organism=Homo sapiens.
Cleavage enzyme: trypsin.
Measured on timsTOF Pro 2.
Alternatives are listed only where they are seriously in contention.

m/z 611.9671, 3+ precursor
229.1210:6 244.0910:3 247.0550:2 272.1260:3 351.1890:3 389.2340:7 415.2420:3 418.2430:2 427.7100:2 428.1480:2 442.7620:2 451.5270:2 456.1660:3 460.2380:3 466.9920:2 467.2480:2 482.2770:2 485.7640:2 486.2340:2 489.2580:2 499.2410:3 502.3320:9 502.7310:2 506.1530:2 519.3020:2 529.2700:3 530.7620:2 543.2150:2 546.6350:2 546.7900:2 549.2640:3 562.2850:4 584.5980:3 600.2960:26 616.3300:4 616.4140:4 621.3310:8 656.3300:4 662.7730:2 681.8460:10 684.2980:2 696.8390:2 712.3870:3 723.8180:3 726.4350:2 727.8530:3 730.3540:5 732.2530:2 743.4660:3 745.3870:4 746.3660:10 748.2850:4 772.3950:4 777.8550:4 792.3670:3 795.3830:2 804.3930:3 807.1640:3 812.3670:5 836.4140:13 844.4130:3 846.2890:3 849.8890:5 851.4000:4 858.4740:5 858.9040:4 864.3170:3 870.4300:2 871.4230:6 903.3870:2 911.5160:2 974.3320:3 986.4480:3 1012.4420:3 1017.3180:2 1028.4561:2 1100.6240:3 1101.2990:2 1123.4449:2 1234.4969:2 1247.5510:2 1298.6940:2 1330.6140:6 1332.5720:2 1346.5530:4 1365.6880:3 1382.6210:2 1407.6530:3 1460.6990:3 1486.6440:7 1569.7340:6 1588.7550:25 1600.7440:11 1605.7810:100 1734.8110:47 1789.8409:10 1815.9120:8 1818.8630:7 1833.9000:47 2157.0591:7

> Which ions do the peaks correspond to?
389.23,y3 +LEK
502.33,y4 +L
743.47,y6 +QI
1100.62,y9 +NKD
681.85,y11^2 +DM[+15.9949]
746.37,y12^2 +E
1605.78,y13 +N
1734.81,y14 +E
229.12,b2 +VE
1332.57,b11
726.44,y6-NH3
1298.69,y11-CH4SO
1588.76,y13-NH3
858.90,y14-H2O^2
506.15,int. NEDM[+15.9949]

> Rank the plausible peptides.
{"VENEDM[+15.9949]NKDQILLEK": "99%"}

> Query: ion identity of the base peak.
The ion y13 accounts for m/z 1605.7810: the last 13 residues (NEDMNKDQILLEK), charge 1+.

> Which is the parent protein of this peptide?
Septin-2 (SEPTIN2, Q15019), residues 311 to 325.

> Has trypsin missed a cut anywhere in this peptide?
The count is 1, after K8.

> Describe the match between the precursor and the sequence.
Against the calculated m/z of 611.9681, the error is -1.7 ppm.